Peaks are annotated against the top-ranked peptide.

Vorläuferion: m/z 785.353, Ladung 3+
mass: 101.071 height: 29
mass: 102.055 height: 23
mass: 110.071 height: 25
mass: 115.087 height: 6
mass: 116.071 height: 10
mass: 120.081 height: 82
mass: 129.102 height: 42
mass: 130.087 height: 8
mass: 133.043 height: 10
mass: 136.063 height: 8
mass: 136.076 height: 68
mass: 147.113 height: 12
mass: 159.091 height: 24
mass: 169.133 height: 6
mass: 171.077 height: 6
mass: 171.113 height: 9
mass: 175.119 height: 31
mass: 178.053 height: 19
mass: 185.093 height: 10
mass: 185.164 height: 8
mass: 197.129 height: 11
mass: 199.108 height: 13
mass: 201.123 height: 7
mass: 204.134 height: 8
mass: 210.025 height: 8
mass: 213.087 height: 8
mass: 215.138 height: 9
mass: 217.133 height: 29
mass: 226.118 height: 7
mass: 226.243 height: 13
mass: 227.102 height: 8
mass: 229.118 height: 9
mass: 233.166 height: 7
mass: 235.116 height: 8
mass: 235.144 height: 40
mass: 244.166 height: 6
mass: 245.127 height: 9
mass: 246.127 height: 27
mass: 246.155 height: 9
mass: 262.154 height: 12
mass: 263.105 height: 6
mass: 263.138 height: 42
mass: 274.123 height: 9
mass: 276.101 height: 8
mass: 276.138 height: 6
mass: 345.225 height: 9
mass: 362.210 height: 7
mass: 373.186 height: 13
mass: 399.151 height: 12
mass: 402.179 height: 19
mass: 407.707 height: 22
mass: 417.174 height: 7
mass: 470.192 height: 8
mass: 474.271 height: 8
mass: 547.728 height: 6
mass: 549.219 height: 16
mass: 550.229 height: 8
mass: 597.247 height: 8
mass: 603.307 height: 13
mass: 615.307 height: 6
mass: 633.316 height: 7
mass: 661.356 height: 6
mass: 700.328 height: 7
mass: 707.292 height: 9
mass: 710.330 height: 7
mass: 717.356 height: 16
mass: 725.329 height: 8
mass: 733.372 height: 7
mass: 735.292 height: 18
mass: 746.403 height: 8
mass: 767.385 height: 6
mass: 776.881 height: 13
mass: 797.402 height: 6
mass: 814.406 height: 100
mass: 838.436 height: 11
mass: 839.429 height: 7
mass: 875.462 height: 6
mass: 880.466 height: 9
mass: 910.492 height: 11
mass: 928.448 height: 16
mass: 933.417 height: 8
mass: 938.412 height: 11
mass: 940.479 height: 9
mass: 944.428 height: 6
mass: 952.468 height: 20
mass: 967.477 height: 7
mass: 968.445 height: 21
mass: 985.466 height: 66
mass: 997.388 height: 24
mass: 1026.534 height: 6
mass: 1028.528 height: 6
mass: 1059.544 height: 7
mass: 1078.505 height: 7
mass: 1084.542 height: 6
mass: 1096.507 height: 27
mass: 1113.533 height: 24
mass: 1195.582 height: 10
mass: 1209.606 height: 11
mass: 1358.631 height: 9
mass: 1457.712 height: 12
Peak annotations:
| m/z | ion |
|---|---|
| 101.071 | imm(Q) |
| 102.055 | imm(E) |
| 120.081 | imm(F) |
| 133.043 | a1 |
| 159.091 | imm(W) |
| 171.113 | internal-VA |
| 175.119 | y1 |
| 185.093 | internal-DP-CO |
| 201.123 | internal-EV-CO |
| 213.087 | internal-DP |
| 217.133 | internal-PF-CO |
| 229.118 | internal-EV |
| 245.127 | internal-PF |
| 246.127 | a2 |
| 246.155 | y2 |
| 263.105 | internal-FD |
| 274.123 | b2 |
| 276.101 | internal-QM(ox) |
| 345.225 | y3 |
| 373.186 | internal-PFQ |
| 402.179 | b3 |
| 407.707 | y7 2+ |
| 474.271 | y4 |
| 549.219 | b4 |
| 603.307 | y5 |
| 700.328 | y6-NH3 |
| 717.356 | y6 |
| 735.292 | b5 |
| 814.406 | y7 |
| 928.448 | y8 |
| 967.477 | y9-H2O |
| 968.445 | y9-NH3 |
| 985.466 | y9 |
| 997.388 | b7 |
| 1096.507 | y10-NH3 |
| 1113.533 | y10 |
Sequence: C(cam)IQM(ox)WFDPFQGNPNEEVAR - 90%
Molecular formula: C103H148N28O32S2
Calculated monoisotopic mass: 2353.0256 Da
Explained intensity: 51%
Bond coverage: 15 of 18
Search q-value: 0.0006
Observed mass: 2353.037 Da

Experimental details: Digestion protease: trypsin. Instrument for these spectra: Orbitrap Exploris 480.